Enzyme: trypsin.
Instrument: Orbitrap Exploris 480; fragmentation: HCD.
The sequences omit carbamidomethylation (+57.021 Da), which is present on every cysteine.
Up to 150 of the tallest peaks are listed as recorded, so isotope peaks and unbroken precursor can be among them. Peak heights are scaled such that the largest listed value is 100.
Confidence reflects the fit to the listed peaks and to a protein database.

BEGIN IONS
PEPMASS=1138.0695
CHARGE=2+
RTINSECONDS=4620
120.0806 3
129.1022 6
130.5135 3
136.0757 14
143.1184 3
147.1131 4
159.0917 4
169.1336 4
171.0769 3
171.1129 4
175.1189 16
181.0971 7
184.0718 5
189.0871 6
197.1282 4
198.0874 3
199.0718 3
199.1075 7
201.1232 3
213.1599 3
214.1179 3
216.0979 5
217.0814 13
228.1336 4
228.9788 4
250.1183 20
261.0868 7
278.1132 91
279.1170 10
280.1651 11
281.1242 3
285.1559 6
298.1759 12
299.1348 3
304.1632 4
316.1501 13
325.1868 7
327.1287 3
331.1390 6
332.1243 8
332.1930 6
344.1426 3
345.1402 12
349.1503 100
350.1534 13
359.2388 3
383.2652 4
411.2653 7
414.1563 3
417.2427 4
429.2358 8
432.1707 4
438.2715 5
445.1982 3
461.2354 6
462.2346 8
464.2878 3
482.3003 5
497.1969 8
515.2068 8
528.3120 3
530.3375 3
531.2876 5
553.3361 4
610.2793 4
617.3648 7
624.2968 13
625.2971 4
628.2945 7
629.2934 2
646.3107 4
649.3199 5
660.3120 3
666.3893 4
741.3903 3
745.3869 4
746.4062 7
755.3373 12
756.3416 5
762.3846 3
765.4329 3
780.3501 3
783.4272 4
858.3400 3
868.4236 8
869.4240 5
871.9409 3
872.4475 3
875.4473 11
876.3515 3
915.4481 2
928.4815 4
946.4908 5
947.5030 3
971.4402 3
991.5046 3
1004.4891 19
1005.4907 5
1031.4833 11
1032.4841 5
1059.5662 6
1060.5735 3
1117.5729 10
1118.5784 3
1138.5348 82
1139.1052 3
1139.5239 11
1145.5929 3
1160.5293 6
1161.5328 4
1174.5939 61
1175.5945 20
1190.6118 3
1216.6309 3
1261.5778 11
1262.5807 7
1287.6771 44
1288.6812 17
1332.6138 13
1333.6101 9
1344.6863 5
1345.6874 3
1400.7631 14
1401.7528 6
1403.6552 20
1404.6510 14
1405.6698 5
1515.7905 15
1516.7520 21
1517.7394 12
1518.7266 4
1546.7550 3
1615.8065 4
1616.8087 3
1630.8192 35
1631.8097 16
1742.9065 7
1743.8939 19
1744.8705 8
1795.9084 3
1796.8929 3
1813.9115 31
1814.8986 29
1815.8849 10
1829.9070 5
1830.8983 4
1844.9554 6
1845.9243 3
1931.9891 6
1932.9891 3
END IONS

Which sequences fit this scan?
NYALPTVIAATEYLMYEGQK
Match confidence: confident

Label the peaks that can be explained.
y1-H2O 129.1022 | immonium Y 136.0757 | y1 147.1131 | internal-PT-CO 171.1129 | internal-PT-H2O 181.0971 | internal-PT 199.1075 | internal-TV 201.1232 | internal-VI 213.1599 | a2 250.1183 | b2-NH3 261.0868 | b2 278.1132 | b2 isotope 279.1170 | internal-PTV-H2O 280.1651 | internal-PTV 298.1759 | b3-H2O 331.1390 | b3-NH3 332.1243 | y3 332.1930 | b3 349.1503 | b3 isotope 350.1534 | y4 461.2354 | b4 462.2346 | internal-PTVIA 482.3003 | internal-PTVIAA 553.3361 | y5 624.2968 | y5 isotope 625.2971 | b7-H2O 741.3903 | y6 755.3373 | y6 isotope 756.3416 | y7 868.4236 | y7 isotope 869.4240 | y8 1031.4833 | y8 isotope 1032.4841 | y9 1160.5293 | y9 isotope 1161.5328 | y10 1261.5778 | y10 isotope 1262.5807 | y11 1332.6138 | y11 isotope 1333.6101 | y12 1403.6552 | y12 isotope 1404.6510 | y14 1615.8065 | y14 isotope 1616.8087 | y16-H2O 1795.9084 | y16 1813.9115
Likely also present: SEQSTIDDILGLEEESLLER [z=2] - y1 175.1189 | b2 217.0814 | y2 304.1632 | b3 345.1402 | y3 417.2427 | b4 432.1707 | y5 617.3648 | y6 746.4062 | y7 875.4473 | y8 1004.4891 | y9 1117.5729 | y10 1174.5939 | y11 1287.6771 | y12 1400.7631 | y13 1515.7905 | y14 1630.8192 | y15 1743.8939 | y16 1844.9554 | y17 1931.9891